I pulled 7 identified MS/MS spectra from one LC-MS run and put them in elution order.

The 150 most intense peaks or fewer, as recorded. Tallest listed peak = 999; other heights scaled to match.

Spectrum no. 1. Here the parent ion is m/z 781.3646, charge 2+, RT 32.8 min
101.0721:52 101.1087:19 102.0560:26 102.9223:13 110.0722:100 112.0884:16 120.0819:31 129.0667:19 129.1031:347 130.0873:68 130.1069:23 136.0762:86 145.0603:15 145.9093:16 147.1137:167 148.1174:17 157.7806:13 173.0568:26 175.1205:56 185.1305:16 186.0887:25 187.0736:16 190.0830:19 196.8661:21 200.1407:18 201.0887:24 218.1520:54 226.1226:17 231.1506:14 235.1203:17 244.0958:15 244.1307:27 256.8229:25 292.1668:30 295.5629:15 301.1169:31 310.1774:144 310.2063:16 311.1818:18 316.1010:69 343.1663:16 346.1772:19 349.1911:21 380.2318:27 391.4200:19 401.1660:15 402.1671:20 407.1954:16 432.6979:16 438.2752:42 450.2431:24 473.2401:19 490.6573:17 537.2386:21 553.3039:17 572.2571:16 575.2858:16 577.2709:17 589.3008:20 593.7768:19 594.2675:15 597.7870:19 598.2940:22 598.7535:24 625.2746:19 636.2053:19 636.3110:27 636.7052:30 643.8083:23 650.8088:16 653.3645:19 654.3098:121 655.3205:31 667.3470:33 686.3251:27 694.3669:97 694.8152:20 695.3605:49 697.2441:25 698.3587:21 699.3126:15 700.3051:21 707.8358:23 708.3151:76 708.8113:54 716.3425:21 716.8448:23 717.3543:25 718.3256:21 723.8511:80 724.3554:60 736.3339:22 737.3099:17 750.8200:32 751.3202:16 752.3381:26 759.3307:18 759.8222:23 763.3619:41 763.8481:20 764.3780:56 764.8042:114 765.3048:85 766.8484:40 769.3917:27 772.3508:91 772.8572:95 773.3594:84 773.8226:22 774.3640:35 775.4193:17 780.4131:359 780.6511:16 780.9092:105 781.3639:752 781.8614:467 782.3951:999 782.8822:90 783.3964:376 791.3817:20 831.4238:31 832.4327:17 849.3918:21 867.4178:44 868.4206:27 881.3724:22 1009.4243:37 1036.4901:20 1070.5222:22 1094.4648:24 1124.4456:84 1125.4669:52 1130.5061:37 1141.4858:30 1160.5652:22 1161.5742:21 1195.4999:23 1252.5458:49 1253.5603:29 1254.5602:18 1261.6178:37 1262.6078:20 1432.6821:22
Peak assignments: 101.07 = Q immonium; 101.11 = K immonium; 129.10 = y1-H2O; 130.09 = y1-NH3; 130.11 = y1-H2O iso1; 136.08 = Y immonium; 145.06 = a2; 147.11 = y1; 148.12 = y1 iso1; 173.06 = b2; 292.17 = y2-H2O; 301.12 = b3; 310.18 = y2; 311.18 = y2 iso1; 402.17 = b4; 407.20 = internal-DKY; 438.28 = y3; 553.30 = y4; 686.33 = y12-H2O 2+; 697.24 = b7; 699.31 = b13-H2O 2+; 708.32 = b13 2+; 708.81 = b13 2+ iso1; 723.85 = y13 2+; 724.36 = y13 2+ iso1; 772.35 = precursor-H2O 2+; 772.86 = precursor-NH3 2+; 773.36 = precursor-NH3 2+ iso1; 781.36 = precursor 2+; 781.86 = precursor 2+ iso1; 881.37 = b9; 1009.42 = b10; 1124.45 = b11; 1160.57 = y10; 1161.57 = y10 iso1; 1252.55 = b12; 1261.62 = y11
Peptide matches:
1. DGQTGTDLAQDKYK and a sodium ion in place of a proton (+21.982 Da), position not fixed by the fragments (prob. 90%)

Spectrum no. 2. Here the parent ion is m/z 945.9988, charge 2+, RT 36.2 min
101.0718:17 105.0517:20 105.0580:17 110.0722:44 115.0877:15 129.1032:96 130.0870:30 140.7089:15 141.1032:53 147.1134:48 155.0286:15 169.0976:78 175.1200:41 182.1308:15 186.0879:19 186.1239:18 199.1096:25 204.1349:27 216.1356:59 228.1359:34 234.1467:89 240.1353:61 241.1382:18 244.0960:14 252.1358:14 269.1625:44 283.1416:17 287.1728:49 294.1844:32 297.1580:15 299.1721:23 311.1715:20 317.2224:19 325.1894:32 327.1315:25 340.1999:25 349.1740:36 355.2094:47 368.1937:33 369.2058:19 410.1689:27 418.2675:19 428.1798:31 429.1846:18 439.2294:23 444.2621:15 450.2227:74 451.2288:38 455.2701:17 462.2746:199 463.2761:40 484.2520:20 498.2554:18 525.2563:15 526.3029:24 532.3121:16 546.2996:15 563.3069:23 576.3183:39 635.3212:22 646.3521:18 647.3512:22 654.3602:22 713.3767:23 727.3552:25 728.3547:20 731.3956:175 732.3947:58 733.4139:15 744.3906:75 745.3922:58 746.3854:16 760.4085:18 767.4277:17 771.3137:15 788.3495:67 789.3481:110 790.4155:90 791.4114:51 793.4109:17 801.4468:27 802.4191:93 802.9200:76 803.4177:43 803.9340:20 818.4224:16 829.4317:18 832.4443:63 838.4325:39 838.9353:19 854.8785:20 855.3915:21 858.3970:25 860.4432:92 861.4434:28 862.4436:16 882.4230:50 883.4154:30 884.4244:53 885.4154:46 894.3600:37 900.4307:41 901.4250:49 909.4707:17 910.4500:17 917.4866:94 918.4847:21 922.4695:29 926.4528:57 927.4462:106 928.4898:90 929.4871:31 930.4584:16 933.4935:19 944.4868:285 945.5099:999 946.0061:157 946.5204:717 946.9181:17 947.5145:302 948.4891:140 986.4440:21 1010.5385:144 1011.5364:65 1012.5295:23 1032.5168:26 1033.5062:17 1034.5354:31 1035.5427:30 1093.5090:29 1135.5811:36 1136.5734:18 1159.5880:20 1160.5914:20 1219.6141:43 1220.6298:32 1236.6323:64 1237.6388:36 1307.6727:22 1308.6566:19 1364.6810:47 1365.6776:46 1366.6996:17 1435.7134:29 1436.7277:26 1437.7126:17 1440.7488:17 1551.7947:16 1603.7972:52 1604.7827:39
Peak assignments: 129.10 = y1-H2O; 130.09 = y1-NH3; 147.11 = y1; 199.11 = b2-NH3; 216.14 = b2; 234.15 = y2; 240.14 = internal-APA; 241.14 = internal-APA iso1; 269.16 = b3-H2O; 287.17 = b3; 297.16 = internal-PAAG; 311.17 = internal-APAA; 349.17 = y3; 368.19 = internal-PAAGA; 450.22 = y4; 451.23 = y4 iso1; 455.27 = b5; 498.26 = internal-PAITD; 526.30 = b6; 563.31 = y5; 654.36 = b8; 713.38 = y7-H2O; 731.40 = y7; 732.39 = y7 iso1; 793.41 = y17-H2O 2+; 802.42 = y17 2+; 802.92 = y17 2+ iso1; 803.42 = y17 2+ iso2; 829.43 = y18-NH3 2+; 832.44 = y8; 838.43 = b10-H2O; 933.49 = y9; 1034.54 = y10; 1035.54 = y10 iso1; 1135.58 = y11; 1159.59 = b13; 1160.59 = b13 iso1; 1219.61 = y12-NH3; 1236.63 = y12; 1237.64 = y12 iso1; 1307.67 = y13; 1364.68 = y14; 1365.68 = y14 iso1; 1435.71 = y15; 1436.73 = y15 iso1; 1440.75 = b16; 1603.80 = y17
Peptide matches:
1. SKAPAAGATTTTTPAITDSK at M+1 (prob. 99%)
Mods: none

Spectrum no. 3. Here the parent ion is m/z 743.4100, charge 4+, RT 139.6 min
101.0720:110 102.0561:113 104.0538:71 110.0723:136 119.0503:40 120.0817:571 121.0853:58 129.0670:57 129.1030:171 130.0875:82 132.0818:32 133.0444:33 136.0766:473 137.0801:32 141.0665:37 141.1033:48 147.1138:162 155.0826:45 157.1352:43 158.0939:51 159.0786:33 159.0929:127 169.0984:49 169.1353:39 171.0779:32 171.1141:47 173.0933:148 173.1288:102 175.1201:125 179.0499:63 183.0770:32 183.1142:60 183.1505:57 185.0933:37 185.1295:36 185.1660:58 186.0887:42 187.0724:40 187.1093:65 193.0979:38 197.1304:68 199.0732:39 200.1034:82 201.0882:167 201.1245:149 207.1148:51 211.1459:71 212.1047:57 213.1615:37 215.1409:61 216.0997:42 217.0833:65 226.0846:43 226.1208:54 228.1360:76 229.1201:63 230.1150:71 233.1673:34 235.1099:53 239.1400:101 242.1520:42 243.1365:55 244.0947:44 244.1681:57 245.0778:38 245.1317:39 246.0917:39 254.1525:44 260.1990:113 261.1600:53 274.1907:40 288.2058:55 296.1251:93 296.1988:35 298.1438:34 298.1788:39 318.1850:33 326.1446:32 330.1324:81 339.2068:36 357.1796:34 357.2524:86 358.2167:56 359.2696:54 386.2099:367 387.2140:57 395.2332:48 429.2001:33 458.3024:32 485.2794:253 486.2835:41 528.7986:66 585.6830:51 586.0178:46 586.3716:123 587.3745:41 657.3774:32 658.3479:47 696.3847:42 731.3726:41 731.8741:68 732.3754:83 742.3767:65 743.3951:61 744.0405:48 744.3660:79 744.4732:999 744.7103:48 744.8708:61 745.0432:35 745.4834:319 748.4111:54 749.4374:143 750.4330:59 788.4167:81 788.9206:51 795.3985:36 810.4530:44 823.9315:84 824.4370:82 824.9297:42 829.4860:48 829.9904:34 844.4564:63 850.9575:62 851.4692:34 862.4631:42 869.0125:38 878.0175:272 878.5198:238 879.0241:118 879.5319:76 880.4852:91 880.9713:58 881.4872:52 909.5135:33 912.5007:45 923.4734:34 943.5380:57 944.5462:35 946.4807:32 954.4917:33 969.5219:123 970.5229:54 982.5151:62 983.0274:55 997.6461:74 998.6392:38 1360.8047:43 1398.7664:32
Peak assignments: 101.07 = Q immonium; 102.06 = E immonium; 110.07 = H immonium; 129.10 = y1-H2O; 130.09 = y1-NH3; 147.11 = y1; 173.09 = a2; 183.08 = b2-H2O; 201.09 = b2; 228.14 = y6 3+; 260.20 = y2; 330.13 = b3; 357.25 = y3; 429.20 = b4; 458.30 = y4; 585.68 = y16 3+; 586.02 = y16 3+ iso1; 810.45 = y7; 829.49 = y15 2+; 829.99 = y15 2+ iso1; 869.01 = y16-H2O 2+; 878.02 = y16 2+; 878.52 = y16 2+ iso1; 879.02 = y16 2+ iso2; 879.53 = y16 2+ iso3; 909.51 = y8; 1360.80 = y12
Peptide matches:
1. AEEVSEITQLNPPISPLQIVQSHTPLK at M+2 (prob. 85%)
Mods: none

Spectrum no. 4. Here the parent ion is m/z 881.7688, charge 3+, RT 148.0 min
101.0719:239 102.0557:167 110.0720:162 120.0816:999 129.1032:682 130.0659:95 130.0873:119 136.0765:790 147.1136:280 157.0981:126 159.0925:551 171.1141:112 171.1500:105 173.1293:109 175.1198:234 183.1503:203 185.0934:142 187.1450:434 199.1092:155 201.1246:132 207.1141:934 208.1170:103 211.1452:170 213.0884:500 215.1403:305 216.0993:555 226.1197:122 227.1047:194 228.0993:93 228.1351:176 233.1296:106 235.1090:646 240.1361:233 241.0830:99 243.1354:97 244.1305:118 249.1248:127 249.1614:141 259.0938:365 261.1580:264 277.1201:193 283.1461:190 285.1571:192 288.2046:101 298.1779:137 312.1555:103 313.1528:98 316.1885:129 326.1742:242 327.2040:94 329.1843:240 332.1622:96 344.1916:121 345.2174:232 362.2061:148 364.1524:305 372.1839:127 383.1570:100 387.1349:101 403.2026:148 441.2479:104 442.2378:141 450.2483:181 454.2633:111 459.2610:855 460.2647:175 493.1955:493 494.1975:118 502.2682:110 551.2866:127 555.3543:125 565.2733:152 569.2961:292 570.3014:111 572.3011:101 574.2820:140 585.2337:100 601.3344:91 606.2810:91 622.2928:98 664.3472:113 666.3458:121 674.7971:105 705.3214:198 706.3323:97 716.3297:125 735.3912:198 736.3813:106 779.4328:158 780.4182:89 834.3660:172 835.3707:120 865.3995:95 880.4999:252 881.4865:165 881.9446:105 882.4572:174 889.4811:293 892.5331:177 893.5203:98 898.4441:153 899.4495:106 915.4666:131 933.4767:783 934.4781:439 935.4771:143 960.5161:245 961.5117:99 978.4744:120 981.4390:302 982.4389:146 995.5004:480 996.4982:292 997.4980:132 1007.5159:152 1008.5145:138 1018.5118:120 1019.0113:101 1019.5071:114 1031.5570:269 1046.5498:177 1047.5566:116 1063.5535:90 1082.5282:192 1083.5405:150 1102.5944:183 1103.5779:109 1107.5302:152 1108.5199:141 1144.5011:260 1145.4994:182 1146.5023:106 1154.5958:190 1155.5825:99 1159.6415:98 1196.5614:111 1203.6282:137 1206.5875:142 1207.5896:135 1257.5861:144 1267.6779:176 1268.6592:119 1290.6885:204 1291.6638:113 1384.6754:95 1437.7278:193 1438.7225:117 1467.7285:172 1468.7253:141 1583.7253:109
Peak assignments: 102.06 = E immonium; 120.08 = F immonium; 129.10 = y1-H2O; 130.09 = y1-NH3; 136.08 = Y immonium; 147.11 = y1; 207.11 = a2; 208.12 = a2 iso1; 235.11 = b2; 244.13 = y2-NH3; 261.16 = y2; 313.15 = internal-PTN; 326.17 = internal-IPD; 344.19 = y3-H2O; 362.21 = y3; 364.15 = b3; 441.25 = y4-H2O; 442.24 = y4-NH3; 459.26 = y4; 460.26 = y4 iso1; 493.20 = b4; 494.20 = b4 iso1; 569.30 = internal-PDIKD; 570.30 = internal-PDIKD iso1; 574.28 = y5; 606.28 = b5; 666.35 = internal-PDIKDP; 705.32 = y6; 834.37 = y7; 835.37 = y7 iso1; 981.44 = y8; 982.44 = y8 iso1; 1018.51 = y17 2+; 1019.01 = y17 2+ iso1; 1019.51 = y17 2+ iso2; 1144.50 = y9; 1145.50 = y9 iso1; 1146.50 = y9 iso2; 1257.59 = y10; 1467.73 = y12; 1468.73 = y12 iso1
Peptide matches:
1. SFEEIPDIKDPIIYFEMDPTNK at M+2 (prob. 99%)
Mods: none

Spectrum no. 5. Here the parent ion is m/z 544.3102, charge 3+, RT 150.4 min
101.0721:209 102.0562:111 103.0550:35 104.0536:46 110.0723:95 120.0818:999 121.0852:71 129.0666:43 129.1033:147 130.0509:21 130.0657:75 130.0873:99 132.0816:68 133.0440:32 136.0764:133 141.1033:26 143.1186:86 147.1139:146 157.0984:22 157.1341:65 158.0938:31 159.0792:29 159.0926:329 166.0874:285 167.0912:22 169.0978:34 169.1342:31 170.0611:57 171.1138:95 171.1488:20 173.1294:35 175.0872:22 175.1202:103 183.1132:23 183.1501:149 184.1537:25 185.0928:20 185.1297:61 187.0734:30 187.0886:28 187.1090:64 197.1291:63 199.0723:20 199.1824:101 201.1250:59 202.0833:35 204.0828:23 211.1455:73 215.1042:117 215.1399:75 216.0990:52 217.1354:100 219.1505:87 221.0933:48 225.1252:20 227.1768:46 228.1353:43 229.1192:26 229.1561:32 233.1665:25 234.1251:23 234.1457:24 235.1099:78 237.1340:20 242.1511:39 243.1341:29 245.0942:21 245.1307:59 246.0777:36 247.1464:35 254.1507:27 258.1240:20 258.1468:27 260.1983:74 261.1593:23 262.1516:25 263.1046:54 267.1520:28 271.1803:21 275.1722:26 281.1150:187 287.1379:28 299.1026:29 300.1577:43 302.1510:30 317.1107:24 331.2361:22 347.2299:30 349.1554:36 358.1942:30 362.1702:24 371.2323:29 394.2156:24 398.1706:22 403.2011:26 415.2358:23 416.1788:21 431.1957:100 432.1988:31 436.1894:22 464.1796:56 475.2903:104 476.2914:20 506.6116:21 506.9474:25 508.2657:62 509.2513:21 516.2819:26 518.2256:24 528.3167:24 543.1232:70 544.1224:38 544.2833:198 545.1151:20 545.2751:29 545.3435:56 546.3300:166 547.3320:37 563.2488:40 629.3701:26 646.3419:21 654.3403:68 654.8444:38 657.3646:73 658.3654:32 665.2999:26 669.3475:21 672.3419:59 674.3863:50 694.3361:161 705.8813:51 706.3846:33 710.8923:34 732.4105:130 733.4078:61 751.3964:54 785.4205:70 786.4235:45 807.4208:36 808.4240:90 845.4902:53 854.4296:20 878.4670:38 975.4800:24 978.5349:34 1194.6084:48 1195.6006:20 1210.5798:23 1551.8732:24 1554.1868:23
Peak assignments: 101.07 = Q immonium; 102.06 = E immonium; 120.08 = F immonium; 121.09 = F immonium iso1; 129.10 = y1-H2O; 130.09 = y1-NH3; 147.11 = y1; 159.09 = W immonium; 183.15 = a2; 184.15 = a2 iso1; 211.15 = b2; 260.20 = y2; 287.14 = internal-ASQ; 300.16 = internal-GEI; 302.15 = internal-PFG; 358.19 = y6-NH3 2+; 371.23 = y3-NH3; 415.24 = b4; 431.20 = internal-PFGE; 432.20 = internal-PFGE iso1; 475.29 = y4; 476.29 = y4 iso1; 528.32 = y5-H2O; 544.28 = internal-PFGEI; 546.33 = y5; 547.33 = y5 iso1; 629.37 = a6; 657.36 = b6; 658.37 = b6 iso1; 672.34 = internal-PFGEIQ; 732.41 = y6; 733.41 = y6 iso1; 785.42 = b7; 786.42 = b7 iso1; 845.49 = y7
Peptide matches:
1. IPFGEIQIWASQLK at M+1 (prob. 99%)
Mods: none

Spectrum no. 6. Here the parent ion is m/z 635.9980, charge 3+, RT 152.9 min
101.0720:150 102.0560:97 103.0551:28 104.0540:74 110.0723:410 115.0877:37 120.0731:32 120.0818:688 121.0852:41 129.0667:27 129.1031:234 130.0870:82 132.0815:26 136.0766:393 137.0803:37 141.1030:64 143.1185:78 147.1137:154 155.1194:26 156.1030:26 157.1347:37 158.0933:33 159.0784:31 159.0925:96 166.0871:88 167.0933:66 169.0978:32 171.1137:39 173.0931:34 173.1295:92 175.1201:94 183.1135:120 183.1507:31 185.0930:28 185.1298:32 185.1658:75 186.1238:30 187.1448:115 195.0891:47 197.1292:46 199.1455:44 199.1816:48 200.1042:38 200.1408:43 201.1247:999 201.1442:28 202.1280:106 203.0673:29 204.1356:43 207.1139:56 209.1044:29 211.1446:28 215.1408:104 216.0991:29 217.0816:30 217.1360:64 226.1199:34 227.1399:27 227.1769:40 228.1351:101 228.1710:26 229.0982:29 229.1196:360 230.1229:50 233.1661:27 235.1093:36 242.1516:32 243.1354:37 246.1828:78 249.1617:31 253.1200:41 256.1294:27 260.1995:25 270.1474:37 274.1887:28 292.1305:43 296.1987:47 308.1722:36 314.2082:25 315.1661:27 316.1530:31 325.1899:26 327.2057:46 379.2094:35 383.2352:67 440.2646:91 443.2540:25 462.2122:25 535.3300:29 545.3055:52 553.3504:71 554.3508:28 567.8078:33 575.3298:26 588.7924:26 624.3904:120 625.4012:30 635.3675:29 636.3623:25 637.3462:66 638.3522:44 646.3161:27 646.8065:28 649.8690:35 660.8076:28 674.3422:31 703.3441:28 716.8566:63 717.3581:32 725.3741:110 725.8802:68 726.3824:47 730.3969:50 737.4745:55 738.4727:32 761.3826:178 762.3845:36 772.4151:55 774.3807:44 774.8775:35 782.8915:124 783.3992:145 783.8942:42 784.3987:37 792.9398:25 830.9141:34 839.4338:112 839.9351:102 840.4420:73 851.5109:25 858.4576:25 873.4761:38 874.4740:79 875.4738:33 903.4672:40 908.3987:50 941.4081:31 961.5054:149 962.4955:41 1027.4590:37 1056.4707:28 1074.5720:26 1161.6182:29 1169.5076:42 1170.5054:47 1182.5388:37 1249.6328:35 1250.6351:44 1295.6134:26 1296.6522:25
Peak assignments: 110.07 = H immonium; 120.08 = F immonium; 121.09 = F immonium iso1; 129.10 = y1-H2O; 130.09 = y1-NH3; 143.12 = internal-LG-CO; 147.11 = y1; 157.13 = internal-LA-CO; 167.09 = internal-GH-CO; 171.11 = internal-LG; 185.13 = internal-LA; 195.09 = internal-GH; 199.18 = internal-LL-CO; 200.14 = internal-NL-CO; 201.12 = a2; 202.13 = a2 iso1; 203.07 = internal-DS; 227.18 = internal-LL; 228.14 = internal-NL; 228.17 = y2-H2O; 229.12 = b2; 230.12 = b2 iso1; 242.15 = internal-ALG; 246.18 = y2; 308.17 = internal-LGH; 314.21 = a3; 316.15 = internal-LDS; 379.21 = internal-ALGH; 383.24 = y3; 440.26 = y4; 553.35 = y5; 554.35 = y5 iso1; 624.39 = y6; 716.86 = y13-NH3 2+; 717.36 = y13-NH3 2+ iso1; 725.37 = y13 2+; 725.88 = y13 2+ iso1; 726.38 = y13 2+ iso2; 737.47 = y7; 738.47 = y7 iso1; 774.38 = y14-NH3 2+; 774.88 = y14-NH3 2+ iso1; 782.89 = y14 2+; 783.40 = y14 2+ iso1; 783.89 = y14 2+ iso2; 784.40 = y14 2+ iso3; 830.91 = b15 2+; 839.43 = y15 2+; 839.94 = y15 2+ iso1; 840.44 = y15 2+ iso2; 851.51 = y8; 908.40 = b8; 1169.51 = b10; 1170.51 = b10 iso1; 1249.63 = y11; 1250.64 = y11 iso1
Peptide matches:
1. DLLDSLDNFNLALGHVK, carrying a sodium ion in place of a proton (+21.982 Da) at an undetermined site (prob. 90%)

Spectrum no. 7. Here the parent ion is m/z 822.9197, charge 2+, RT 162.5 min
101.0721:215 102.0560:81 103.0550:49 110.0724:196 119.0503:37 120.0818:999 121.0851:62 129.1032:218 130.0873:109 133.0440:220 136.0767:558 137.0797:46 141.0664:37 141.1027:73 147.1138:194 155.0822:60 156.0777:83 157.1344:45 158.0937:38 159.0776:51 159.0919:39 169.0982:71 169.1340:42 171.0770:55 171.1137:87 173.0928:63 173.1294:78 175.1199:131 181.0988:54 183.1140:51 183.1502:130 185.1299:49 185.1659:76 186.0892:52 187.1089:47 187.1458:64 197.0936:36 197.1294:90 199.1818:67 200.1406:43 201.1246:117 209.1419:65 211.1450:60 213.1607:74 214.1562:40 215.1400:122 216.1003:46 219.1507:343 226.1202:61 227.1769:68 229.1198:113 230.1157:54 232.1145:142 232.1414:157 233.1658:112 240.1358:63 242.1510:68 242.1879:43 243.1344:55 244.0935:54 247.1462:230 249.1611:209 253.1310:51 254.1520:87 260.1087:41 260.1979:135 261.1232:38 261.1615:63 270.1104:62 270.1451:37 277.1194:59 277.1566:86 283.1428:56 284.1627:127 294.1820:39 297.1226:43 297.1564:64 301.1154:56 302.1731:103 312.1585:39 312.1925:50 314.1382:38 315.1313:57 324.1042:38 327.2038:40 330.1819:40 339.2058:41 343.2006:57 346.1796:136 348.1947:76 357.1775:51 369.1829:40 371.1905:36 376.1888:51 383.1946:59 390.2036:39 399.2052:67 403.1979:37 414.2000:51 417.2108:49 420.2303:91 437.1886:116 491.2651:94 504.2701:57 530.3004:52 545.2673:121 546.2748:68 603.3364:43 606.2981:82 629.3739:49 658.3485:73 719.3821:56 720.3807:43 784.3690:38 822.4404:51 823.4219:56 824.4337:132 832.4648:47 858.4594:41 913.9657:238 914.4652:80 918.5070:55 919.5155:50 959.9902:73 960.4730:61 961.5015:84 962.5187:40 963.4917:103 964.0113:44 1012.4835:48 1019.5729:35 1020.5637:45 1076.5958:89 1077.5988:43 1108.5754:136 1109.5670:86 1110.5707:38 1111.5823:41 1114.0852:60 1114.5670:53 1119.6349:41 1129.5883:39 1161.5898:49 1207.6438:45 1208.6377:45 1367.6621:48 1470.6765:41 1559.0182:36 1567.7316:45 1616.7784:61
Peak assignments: 102.06 = E immonium; 120.08 = F immonium; 121.09 = F immonium iso1; 129.10 = y1-H2O; 130.09 = y1-NH3; 133.04 = C(cam) immonium; 136.08 = Y immonium; 137.08 = Y immonium iso1; 147.11 = y1; 242.19 = y2-H2O; 249.16 = a2; 260.20 = y2; 277.16 = b2; 376.19 = internal-VFE; 390.20 = internal-FEL; 403.20 = y3-NH3; 420.23 = y3; 437.19 = b3; 491.27 = y4; 606.30 = y5; 719.38 = y6; 720.38 = y6 iso1; 832.46 = y7; 961.50 = y8; 1108.58 = y9; 1207.64 = y10; 1208.64 = y10 iso1; 1367.66 = y11
Peptide matches:
1. LYC(cam)VFELIDAC(cam)LK at M+1 (prob. 99%)
Mods: carbamidomethylation on C3 and carbamidomethylation on C11

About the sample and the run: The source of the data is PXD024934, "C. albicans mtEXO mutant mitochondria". The sample derives from Candida albicans. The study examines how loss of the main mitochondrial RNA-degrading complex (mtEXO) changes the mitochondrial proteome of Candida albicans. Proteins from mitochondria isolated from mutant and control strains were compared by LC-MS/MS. Sample conditions: material: isolated mitochondria; extract: FASP trypsin digest. The sample was digested using trypsin. Fragment spectra were generated by HCD and measured on LTQ Orbitrap Elite.